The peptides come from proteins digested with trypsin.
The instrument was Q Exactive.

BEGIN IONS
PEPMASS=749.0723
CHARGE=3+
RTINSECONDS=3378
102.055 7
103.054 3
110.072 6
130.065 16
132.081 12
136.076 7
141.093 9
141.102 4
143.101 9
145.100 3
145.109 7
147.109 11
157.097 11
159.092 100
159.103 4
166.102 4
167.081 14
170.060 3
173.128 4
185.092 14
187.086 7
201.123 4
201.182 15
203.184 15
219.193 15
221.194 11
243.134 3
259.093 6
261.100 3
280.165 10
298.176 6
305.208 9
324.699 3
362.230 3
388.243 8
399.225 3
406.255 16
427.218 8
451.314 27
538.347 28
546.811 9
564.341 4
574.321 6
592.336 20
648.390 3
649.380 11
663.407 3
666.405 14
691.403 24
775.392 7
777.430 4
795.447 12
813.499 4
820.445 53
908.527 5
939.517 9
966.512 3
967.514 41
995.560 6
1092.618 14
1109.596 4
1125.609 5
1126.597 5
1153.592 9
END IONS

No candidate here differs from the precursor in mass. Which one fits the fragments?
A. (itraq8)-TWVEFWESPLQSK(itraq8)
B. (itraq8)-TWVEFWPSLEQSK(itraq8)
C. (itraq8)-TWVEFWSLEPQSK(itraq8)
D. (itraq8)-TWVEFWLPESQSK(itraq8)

B.

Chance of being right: 99%
Peak labels:
mz,ion
159.09,imm. W
820.45,b4
967.51,b5
538.35,y2
451.31,y1
691.40,b3
592.34,b2
406.26,b1
167.08,int PS-H2O
185.09,int PS
666.41,y3
1092.62,y7
795.45,y4
649.38,y3-NH3
157.10,int PS-CO
280.17,int PSL-H2O
1153.59,b6
939.52,a5
546.81,y7^2+
427.22,int PSLE
102.06,imm. E
995.56,y6
574.32,b2-H2O
298.18,int PSL
908.53,y5
564.34,a2
777.43,y4-H2O
201.12,int SL
173.13,int SL-CO
663.41,a3
243.13,int LE
324.70,y3-H2O^2+
648.39,y3-H2O